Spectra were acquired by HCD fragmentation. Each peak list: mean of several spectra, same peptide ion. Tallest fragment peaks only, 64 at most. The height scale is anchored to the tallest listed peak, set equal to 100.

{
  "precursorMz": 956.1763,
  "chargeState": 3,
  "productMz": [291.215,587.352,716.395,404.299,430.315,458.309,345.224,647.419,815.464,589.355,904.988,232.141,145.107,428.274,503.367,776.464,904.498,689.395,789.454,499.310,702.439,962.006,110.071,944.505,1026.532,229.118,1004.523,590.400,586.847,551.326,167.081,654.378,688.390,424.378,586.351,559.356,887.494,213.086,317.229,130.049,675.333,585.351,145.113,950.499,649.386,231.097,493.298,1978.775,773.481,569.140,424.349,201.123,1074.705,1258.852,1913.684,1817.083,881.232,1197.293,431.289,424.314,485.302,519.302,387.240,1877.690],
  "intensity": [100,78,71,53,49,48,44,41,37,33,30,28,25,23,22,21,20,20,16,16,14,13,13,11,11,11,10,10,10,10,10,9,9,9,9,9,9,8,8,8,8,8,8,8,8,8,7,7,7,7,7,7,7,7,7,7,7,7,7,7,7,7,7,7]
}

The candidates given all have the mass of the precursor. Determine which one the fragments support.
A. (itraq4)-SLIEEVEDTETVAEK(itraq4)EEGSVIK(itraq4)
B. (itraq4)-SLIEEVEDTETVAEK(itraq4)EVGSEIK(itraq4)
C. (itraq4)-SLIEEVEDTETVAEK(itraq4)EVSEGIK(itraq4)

A

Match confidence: 0.99
Assigned peaks: tag ion 145.107, int TV 201.123, int TE-H2O 213.086, int EV 229.118, int TE 231.097, b1 232.141, y1 291.215, a2 317.229, b2 345.224, y2 404.299, a3 430.315, b3 458.309, y3 503.367, a4 559.356, b4 587.352, y8^2 589.355, y4 590.400, y5 647.419, a5 688.390, y10^2 689.395, b5 716.395, y6 776.464, y12^2 789.454, b6 815.464, y7-H2O 887.494, y14^2 904.498, y14^2 isotope 904.988, b7 944.505, prec-NH3^3 950.499, y15^2 962.006, y16^2 1026.532